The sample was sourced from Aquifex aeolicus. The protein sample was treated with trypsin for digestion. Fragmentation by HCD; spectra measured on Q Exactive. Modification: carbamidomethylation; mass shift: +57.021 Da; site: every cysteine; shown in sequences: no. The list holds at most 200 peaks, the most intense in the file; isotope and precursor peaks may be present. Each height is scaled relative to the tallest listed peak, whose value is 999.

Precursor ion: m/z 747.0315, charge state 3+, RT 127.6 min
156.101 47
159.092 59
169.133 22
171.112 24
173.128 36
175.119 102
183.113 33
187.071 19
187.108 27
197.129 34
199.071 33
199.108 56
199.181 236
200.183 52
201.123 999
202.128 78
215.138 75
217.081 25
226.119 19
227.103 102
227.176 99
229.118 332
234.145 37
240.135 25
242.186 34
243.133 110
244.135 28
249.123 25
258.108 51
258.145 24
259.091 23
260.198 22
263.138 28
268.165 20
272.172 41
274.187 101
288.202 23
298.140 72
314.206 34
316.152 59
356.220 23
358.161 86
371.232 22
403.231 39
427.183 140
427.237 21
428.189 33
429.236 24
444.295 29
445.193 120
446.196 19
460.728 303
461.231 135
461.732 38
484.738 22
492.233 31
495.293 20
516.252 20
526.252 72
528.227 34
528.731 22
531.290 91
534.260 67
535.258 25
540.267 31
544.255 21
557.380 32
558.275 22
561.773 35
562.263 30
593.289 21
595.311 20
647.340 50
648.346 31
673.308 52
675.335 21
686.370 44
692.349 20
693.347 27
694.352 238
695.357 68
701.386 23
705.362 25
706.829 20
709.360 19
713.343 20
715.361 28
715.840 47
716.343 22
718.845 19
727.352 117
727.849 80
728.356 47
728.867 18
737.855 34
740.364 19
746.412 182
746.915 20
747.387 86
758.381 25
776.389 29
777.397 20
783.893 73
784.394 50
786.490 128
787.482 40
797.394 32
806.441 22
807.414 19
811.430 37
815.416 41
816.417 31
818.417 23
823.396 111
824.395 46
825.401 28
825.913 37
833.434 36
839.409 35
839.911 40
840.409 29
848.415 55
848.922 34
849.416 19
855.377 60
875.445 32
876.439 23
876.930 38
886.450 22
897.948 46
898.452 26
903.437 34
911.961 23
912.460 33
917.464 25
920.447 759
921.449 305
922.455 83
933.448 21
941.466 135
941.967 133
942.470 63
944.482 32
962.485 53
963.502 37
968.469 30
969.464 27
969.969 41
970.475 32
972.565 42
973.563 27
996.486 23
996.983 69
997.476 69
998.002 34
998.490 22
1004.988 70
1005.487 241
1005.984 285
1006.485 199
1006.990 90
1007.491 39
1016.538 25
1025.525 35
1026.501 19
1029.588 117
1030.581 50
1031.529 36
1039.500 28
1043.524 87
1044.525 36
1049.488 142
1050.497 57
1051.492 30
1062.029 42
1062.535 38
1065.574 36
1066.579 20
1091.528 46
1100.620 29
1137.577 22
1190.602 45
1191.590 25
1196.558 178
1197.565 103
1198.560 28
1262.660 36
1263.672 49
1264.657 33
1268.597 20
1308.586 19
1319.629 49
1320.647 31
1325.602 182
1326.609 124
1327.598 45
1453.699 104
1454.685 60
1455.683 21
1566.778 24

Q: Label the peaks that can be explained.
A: 175.119 is y1 +R | 274.187 is y2 +V | 403.231 is y3 +E | 531.290 is y4 +Q | 694.352 is y5 +Y | 823.396 is y6 +E | 920.447 is y7 +P | 460.728 is y7 2+ | 1049.488 is y8 +E | 1196.558 is y9 +F | 1325.602 is y10 +E | 1453.699 is y11 +K | 727.352 is y11 2+ | 1566.778 is y12 +I | 783.893 is y12 2+ | 848.415 is y13 2+ +E | 897.948 is y14 2+ +V | 941.466 is y15 2+ +S | 229.118 is b2 +DI | 358.161 is b3 +E | 445.193 is b4 +S | 673.308 is b6 +VE | 1043.524 is b9 +IKE | 1190.602 is b10 +F | 1319.629 is b11 +E | 1308.586 is y10-NH3 | 718.845 is y11-NH3 2+ | 839.409 is y13-H2O 2+ | 996.983 is y16-H2O 2+ | 427.183 is b4-H2O | 526.252 is b5-H2O | 1025.525 is b9-H2O | 1026.501 is b9-NH3 | 201.123 is a2 | 187.108 is int SV | 199.071 is int ES-H2O | 199.108 is int EP-CO | 215.138 is int IE-CO | 217.081 is int ES | 227.103 is int EP | 240.135 is int KE-H2O | 242.186 is int IK | 243.133 is int IE | 258.108 is int QE | 258.145 is int KE | 298.140 is int ESV-H2O | 316.152 is int ESV | 371.232 is int EIK | 429.236 is int IESV | 534.260 is int KEFE | 202.128 is a2 isotope | 244.135 is int IE isotope | 428.189 is b4-H2O isotope | 446.196 is b4 isotope | 461.231 is y7 2+ isotope | 461.732 is y7 2+ 2nd isotope | 535.258 is int KEFE isotope | 695.357 is y5 isotope | 727.849 is y11 2+ isotope | 728.356 is y11 2+ 2nd isotope | 784.394 is y12 2+ isotope | 824.395 is y6 isotope | 825.401 is y6 2nd isotope | 839.911 is y13-H2O 2+ isotope | 840.409 is y13-H2O 2+ 2nd isotope | 848.922 is y13 2+ isotope | 849.416 is y13 2+ 2nd isotope | 898.452 is y14 2+ isotope | 921.449 is y7 isotope | 922.455 is y7 2nd isotope | 941.967 is y15 2+ isotope | 942.470 is y15 2+ 2nd isotope | 997.476 is y16-H2O 2+ isotope | 1044.525 is b9 isotope | 1050.497 is y8 isotope | 1051.492 is y8 2nd isotope | 1197.565 is y9 isotope | 1198.560 is y9 2nd isotope | 1326.609 is y10 isotope

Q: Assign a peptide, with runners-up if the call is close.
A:
- DIESVEIKEFEPEYQEVR - 0.99

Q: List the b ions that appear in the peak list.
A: b2, b3, b4, b6, b9, b10 and b11.